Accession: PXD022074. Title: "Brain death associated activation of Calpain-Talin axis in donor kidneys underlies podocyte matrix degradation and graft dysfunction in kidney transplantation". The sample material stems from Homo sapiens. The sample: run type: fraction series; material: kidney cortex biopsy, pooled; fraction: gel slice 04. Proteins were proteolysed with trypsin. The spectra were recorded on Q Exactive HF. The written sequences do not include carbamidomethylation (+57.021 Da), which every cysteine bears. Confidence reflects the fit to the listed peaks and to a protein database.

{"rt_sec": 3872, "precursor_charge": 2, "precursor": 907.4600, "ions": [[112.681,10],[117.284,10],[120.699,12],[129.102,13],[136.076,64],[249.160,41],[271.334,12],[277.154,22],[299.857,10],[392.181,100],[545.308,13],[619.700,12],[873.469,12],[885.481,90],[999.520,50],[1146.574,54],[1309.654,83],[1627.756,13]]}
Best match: YIDIYFNPSGVIEGAR
Reliability: 90%
Modified residues: none
Calculated mass: 1812.9046 Da
Matched intensity: 83%
Cleavages seen: 7 of 15
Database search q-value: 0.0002
Neutral mass: 1812.905 Da
Residues whose order the peaks leave open: Y1-I2, P8-V11, I12-R16
What each peak is:
* 136.076 = immonium Y
* 249.160 = a2
* 277.154 = b2
* 392.181 = b3
* 545.308 = y5
* 885.481 = y9
* 999.520 = y10
* 1146.574 = y11
* 1309.654 = y12